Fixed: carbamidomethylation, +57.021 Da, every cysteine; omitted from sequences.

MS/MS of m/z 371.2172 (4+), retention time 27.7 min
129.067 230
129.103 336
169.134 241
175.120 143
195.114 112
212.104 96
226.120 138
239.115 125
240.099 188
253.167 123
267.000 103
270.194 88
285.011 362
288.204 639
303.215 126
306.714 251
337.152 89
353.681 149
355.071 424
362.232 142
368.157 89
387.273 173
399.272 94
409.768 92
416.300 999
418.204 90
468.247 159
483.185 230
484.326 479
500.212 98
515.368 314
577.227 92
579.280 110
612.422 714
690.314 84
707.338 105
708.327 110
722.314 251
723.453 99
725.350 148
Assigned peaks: 303.215 (y2 +RK) | 416.300 (y3 +L) | 515.368 (y4 +V) | 612.422 (y5 +P) | 306.714 (y5²⁺) | 129.103 (y1-H2O) | 399.272 (y3-NH3) | 723.453 (y6-NH3) | 362.232 (y6-NH3²⁺) | 239.115 (b2-H2O) | 240.099 (b2-NH3) | 368.157 (b3-H2O) | 483.185 (b4-H2O) | 725.350 (b6-NH3) | 226.120 (internal-QP) | 270.194 (internal-LR)
Peptide call: QQEDKLQPVLRK
Chance of being right: 90%
Alternatives: n/a
Molecular formula: C64H112N20O20; Monoisotopic mass: 1480.8362 Da; Precursor error: +2.4 ppm; Cleavages seen: 4 of 11; Neutral mass: 1480.840 Da; Order not shown by the fragments: Q1-Q7, R11-K12

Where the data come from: Biological source: Homo sapiens. For digestion, trypsin was used. Frag. method: HCD.